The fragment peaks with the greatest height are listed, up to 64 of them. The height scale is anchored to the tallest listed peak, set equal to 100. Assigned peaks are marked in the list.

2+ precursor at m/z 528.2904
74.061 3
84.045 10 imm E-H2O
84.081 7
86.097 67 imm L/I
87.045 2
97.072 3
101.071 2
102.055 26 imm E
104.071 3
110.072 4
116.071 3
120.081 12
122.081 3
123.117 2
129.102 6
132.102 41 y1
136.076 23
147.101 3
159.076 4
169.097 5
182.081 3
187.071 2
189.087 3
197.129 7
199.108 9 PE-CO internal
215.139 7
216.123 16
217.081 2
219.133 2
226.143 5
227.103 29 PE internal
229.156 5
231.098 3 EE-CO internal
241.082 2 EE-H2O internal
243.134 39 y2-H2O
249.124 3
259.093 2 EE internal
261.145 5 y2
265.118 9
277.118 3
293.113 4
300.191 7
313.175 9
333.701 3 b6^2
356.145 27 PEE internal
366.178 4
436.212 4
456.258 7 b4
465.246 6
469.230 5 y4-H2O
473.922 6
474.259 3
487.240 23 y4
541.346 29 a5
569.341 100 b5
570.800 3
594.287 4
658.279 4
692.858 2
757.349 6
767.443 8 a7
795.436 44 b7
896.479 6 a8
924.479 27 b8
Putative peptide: RELGLPEEL
Conf.: moderate, 80%
Runners-up: GLRELPEEI - very low, 20%
More than one sequence is compatible with the scan.
Neutral mass: 1054.566 Da

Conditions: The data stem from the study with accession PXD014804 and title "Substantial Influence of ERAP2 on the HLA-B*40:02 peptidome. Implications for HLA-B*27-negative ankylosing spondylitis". This one is from Homo sapiens. Recorded for this sample: strain: HMy2.C1R transfected with HLA-B*40:02; material: B lymphoblastoid cells; extract: HLA class I-bound peptides (W6/32 immunoaffinity, acid elution). Measurement was carried out with no protease digestion. Fragmentation: HCD; instrument: Q Exactive.